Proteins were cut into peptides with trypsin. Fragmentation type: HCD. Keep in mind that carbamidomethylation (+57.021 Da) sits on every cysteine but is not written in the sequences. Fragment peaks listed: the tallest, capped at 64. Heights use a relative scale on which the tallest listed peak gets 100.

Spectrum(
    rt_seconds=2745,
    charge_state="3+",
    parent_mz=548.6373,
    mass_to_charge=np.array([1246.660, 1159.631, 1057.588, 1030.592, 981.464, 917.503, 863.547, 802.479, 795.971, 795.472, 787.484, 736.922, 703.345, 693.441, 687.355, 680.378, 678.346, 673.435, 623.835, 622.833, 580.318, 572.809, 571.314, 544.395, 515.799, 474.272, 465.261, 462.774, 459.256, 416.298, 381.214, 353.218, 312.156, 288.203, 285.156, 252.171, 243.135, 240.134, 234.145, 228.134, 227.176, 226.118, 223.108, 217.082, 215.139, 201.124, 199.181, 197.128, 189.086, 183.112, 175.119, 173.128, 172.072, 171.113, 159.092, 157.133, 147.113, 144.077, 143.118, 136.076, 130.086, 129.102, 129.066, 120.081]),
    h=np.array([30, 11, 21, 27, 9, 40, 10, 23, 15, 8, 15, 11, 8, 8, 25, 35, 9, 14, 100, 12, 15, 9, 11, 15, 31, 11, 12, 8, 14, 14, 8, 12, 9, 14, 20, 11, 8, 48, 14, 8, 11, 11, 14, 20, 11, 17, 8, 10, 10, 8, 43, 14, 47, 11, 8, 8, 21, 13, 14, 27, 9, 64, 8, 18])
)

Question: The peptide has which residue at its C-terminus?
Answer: Arginine, i.e. R.

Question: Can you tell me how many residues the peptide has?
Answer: Peptide length = 13 residues.

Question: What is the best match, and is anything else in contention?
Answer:
1) (carb)-QLLSELDEEKKIR, probability 99%

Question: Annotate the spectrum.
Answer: 144.077 -> a1 | 172.072 -> b1 | 173.128 -> int(LS-CO) | 175.119 -> y1 | 183.112 -> int(LS-H2O) | 189.086 -> int(SE-CO) | 199.181 -> int(LL-CO) | 201.124 -> int(LS) | 215.139 -> int(EL-CO) | 217.082 -> int(SE) | 227.176 -> int(LL) | 243.135 -> int(EL) | 285.156 -> b2 | 288.203 -> y2 | 381.214 -> b3-NH3 | 416.298 -> y3 | 459.256 -> y7(2+) | 515.799 -> y8(2+) | 544.395 -> y4 | 571.314 -> y9-H2O(2+) | 580.318 -> y9(2+) | 623.835 -> y10(2+) | 673.435 -> y5 | 680.378 -> y11(2+) | 736.922 -> y12(2+) | 802.479 -> y6 | 917.503 -> y7 | 1030.592 -> y8 | 1159.631 -> y9 | 1246.660 -> y10

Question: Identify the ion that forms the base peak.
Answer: Peak at m/z 623.835, assigned y10(2+): the last 10 residues (SELDEEKKIR), charge 2+.